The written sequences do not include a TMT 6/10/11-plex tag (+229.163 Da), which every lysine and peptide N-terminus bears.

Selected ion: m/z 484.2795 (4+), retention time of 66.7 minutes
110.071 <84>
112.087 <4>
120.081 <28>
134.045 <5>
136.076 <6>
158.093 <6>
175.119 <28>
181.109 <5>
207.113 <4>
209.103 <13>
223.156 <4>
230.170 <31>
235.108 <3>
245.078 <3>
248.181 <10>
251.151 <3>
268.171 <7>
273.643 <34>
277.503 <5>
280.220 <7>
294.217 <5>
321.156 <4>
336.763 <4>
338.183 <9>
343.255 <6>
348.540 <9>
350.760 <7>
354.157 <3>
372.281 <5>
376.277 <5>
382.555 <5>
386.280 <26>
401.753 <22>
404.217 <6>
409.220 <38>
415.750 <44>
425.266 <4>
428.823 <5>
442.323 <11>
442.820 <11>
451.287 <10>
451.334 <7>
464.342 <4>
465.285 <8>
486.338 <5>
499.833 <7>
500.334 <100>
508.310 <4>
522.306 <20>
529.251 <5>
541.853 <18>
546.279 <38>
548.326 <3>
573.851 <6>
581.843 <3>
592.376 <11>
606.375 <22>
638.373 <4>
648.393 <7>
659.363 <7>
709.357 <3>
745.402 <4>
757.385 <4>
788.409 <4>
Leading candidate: KLALDM[Oxidation]EIHAYR, 99%
PTMs: oxidation on M6; Precursor error: +1.4 ppm; Bond coverage: 11 of 11; Peptide ends: one end was not made by the enzyme
What each peak is: 175.12 (y1), 338.18 (y2), 409.22 (y3), 546.28 (y4), 273.64 (y4²⁺), 659.36 (y5), 788.41 (y6), 294.22 (b1²⁺), 350.76 (b2²⁺), 386.28 (b3²⁺), 442.82 (b4²⁺), 500.33 (b5²⁺), 573.85 (b6²⁺), 638.37 (b7²⁺), 158.09 (y1-NH3), 321.16 (y2-NH3), 529.25 (y4-NH3), 181.11 (internal-HA-CO), 207.11 (internal-AY-CO), 209.10 (internal-HA), 223.16 (internal-IH-CO), 235.11 (internal-AY), 251.15 (internal-IH), 110.07 (immonium H), 112.09 (immonium R-NH3), 136.08 (immonium Y), 230.17 (intact tag)

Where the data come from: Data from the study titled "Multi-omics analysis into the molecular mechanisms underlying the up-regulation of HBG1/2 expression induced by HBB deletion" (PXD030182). Organism of origin: Homo sapiens. Experimental condition: strain: HUDEP2; material: cells; mixed conditions: wild type and HBB knockout. Enzymatic digestion was performed using trypsin. Fragmentation: HCD; instrument: LTQ Orbitrap.